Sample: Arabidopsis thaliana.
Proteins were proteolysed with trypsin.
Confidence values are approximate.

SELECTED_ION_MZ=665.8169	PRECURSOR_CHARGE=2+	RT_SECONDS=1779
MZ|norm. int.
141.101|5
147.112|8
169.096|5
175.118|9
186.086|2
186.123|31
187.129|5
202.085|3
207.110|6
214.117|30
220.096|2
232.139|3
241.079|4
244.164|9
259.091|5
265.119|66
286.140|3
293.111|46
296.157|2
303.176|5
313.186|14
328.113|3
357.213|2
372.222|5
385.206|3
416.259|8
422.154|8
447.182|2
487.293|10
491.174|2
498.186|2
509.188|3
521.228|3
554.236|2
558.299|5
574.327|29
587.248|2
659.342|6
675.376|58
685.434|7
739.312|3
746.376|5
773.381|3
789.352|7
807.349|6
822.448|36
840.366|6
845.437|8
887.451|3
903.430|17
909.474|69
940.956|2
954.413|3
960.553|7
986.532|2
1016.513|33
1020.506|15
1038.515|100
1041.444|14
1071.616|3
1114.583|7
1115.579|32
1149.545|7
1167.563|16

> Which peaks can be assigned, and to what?
- 175.118: y1 +R
- 303.176: y2 +Q
- 416.259: y3 +L
- 487.293: y4 +A
- 574.327: y5 +S
- 675.376: y6 +T
- 822.448: y7 +F
- 909.474: y8 +S
- 1038.515: y9 +E
- 1167.563: y10 +E
- 293.111: b2 +YE
- 422.154: b3 +E
- 509.188: b4 +S
- 1020.506: y9-H2O
- 1149.545: y10-H2O
- 491.174: b4-H2O
- 265.119: a2
- 241.079: int. EE-H2O
- 259.091: int. EE
- 313.186: int. ALQ

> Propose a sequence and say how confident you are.
YEESFTSALQR (confident, 99%)

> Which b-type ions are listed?
b2, b3 and b4.

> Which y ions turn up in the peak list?
y1, y2, y3, y4, y5, y6, y7, y8, y9 and y10.

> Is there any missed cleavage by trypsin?
Missed cleavages: none.